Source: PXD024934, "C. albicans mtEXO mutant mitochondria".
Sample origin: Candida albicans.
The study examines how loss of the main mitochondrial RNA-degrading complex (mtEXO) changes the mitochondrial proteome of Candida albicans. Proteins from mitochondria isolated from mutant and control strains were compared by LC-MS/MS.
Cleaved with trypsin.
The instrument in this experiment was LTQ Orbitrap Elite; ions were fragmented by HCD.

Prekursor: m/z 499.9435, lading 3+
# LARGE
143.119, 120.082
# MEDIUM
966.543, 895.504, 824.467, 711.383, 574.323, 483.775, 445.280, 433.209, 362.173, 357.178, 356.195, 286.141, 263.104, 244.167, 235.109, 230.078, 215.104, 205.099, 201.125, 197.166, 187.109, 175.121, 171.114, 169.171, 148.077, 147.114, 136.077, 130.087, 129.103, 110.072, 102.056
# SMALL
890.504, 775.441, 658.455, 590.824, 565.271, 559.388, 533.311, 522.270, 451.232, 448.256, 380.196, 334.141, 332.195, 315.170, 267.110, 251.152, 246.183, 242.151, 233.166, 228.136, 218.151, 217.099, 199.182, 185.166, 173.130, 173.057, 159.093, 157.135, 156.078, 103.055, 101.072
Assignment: GLFDVAAIHEINAK
Certainty: confident, 99%
PTMs: none | Elemental formula: C68H108N18O20 | Share of listed intensity explained: 78% | Bond coverage: 12 of 13 | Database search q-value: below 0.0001 | Protein: GTPase (MTG1, Q59UI0) | Position in protein: 300-313 | Species: Candida albicans | Neutral mass: 1496.809 Da
Fragment matches: 102.056 (imm(E)), 110.072 (imm(H)), 120.082 (imm(F)), 129.103 (y1-H2O), 130.087 (y1-NH3), 143.119 (a2), 147.114 (y1), 171.114 (b2), 187.109 (int. DV-CO), 201.125 (y2-NH3), 215.104 (int. DV), 218.151 (y2), 228.136 (int. IN), 235.109 (int. FD-CO), 242.151 (int. VAA), 251.152 (int. IH), 263.104 (int. FD), 267.110 (int. HE), 286.141 (int. DVA), 315.170 (y3-NH3), 332.195 (y3), 356.195 (y6^2), 357.178 (int. EIN), 362.173 (int. FDV), 380.196 (int. IHE), 433.209 (b4), 445.280 (y4), 448.256 (y8^2), 451.232 (int. AIHE), 483.775 (y9^2), 533.311 (y10^2), 574.323 (y5), 590.824 (y11^2), 711.383 (y6), 824.467 (y7), 895.504 (y8), 966.543 (y9)